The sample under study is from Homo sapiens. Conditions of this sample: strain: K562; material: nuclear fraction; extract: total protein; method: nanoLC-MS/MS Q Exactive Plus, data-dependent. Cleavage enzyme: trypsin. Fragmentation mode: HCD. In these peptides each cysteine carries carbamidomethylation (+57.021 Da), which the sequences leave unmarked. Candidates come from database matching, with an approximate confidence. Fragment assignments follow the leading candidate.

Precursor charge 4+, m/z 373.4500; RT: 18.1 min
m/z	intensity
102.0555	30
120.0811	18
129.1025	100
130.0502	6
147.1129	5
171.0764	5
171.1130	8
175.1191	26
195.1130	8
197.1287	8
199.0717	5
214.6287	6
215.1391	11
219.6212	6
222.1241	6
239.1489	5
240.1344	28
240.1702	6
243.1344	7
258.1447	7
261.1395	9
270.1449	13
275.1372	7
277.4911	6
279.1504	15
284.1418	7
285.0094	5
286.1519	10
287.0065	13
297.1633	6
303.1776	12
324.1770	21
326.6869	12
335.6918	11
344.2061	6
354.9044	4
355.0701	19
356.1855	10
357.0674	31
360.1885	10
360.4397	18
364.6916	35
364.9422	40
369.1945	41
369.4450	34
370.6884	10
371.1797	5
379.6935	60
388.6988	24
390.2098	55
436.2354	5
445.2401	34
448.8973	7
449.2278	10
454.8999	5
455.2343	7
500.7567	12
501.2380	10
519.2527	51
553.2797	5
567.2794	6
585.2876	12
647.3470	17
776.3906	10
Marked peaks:
* 175.12 = y1
* 303.18 = y2
* 390.21 = y3
* 519.25 = y4
* 647.35 = y5
* 324.18 = y5²⁺
* 776.39 = y6
* 388.70 = y6²⁺
* 445.24 = y7²⁺
* 297.16 = y7³⁺
* 553.28 = y9²⁺
* 454.90 = y11³⁺
* 129.10 = b2²⁺
* 286.15 = y2-NH3
* 501.24 = y4-H2O
* 379.69 = y6-H2O²⁺
* 436.24 = y7-H2O²⁺
* 500.76 = y8-H2O²⁺
* 240.17 = b2-NH3
* 585.29 = b5-NH3
* 215.14 = int. EI-CO
* 240.13 = int. KE-H2O
* 243.13 = int. EI
* 258.14 = int. KE
* 102.06 = immonium E
* 455.23 = y11³⁺ isotope
Call: KKESEIEKESQR
Reliability: 0.99
Mods: none
Elemental formula: C61H107N19O24
Precursor error: -1.8 ppm
Intensity explained: 55%
Cleavages seen: 10 of 11
Protein match: ESF1 homolog (ESF1, Q9H501)
Protein's organism: Homo sapiens